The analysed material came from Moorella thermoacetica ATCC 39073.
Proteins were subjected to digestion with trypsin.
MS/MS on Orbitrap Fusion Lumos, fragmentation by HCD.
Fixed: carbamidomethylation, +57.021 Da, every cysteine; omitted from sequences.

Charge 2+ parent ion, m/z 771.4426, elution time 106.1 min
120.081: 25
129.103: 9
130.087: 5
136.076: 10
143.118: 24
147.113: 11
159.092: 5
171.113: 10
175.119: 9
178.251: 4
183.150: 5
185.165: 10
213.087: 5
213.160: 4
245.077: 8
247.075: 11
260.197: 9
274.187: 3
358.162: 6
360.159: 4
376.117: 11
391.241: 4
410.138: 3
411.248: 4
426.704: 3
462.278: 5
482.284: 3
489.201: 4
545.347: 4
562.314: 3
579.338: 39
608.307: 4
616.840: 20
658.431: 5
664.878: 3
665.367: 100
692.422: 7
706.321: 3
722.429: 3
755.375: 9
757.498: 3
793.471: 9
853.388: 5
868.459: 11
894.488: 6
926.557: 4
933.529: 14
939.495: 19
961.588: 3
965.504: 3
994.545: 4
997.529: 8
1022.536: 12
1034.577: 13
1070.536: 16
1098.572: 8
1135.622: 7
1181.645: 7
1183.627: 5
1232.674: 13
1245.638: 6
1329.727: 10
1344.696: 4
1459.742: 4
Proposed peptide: VIPPLGNEFIAMLK
Posterior probability: 99%
Modifications: none; Elemental formula: C73H120N16O18S; Calculated monoisotopic mass: 1540.8687 Da; Precursor error: +1.2 ppm; Share of listed intensity explained: 41%; Backbone bonds with an ion: 9 of 13; Precursor neutral mass: 1540.871 Da; Order not fixed by the main ion series: V1-I2, G6-E8, F9-I10
Fragment matches:
* 147.11 = y1 +K
* 260.20 = y2 +L
* 391.24 = y3 +M
* 462.28 = y4 +A
* 722.43 = y6 +FI
* 1022.54 = y9 +GNE
* 1135.62 = y10 +L
* 1232.67 = y11 +P
* 616.84 = y11(2+)
* 1329.73 = y12 +P
* 665.37 = y12(2+)
* 213.16 = b2 +VI
* 129.10 = y1-18
* 130.09 = y1-17
* 185.17 = a2
* 608.31 = int. PPLGNE
* 120.08 = immonium F
Likely also present: AVMDELMDYFTGM(ox)TLPAHVR (3+, m/z 771.70): b2 171.11, y1 175.12, y2 274.19, y3 411.25, y4 482.28, y5 579.34, y6 692.42, y7 793.47, y9 997.53, y10 1098.57, y11 1245.64